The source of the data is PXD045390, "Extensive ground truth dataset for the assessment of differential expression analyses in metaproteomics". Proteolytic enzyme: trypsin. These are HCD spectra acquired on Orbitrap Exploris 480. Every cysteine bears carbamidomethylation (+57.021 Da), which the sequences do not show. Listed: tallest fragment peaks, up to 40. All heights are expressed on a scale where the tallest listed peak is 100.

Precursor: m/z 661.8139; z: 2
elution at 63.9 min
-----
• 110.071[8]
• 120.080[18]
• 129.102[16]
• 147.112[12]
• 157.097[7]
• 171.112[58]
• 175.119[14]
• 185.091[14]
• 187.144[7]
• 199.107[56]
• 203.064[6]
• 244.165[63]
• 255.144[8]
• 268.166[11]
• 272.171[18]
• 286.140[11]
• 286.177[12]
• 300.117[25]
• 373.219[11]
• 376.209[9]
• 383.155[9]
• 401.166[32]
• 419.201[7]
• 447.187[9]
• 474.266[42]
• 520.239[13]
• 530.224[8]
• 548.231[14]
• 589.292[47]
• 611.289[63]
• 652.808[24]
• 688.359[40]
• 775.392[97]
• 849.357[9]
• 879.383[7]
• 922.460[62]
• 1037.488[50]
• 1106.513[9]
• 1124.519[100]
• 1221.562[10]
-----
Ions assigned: 120.080 Imm-F, 157.097 int. PS-28, 171.112 a2, 175.119 y1, 185.091 int. PS, 199.107 b2, 203.064 int. SD, 255.144 y2-17, 272.171 y2, 286.140 b3, 300.117 int. PSD, 373.219 y3, 383.155 b4-18, 401.166 b4, 447.187 int. PSDF, 474.266 y4, 520.239 a5, 530.224 b5-18, 548.231 b5, 589.292 y5, 611.289 y11^2+, 652.808 precursor-18^2+, 688.359 y6, 775.392 y7, 849.357 b8, 922.460 y8, 1037.488 y9, 1106.513 y10-18, 1124.519 y10, 1221.562 y11
Possible sequences:
1) TPSDFSVDTTPR (confidence 99%)
Monoisotopic mass: 1321.6150 Da
Explained intensity: 85%
Bonds covered: 11 of 11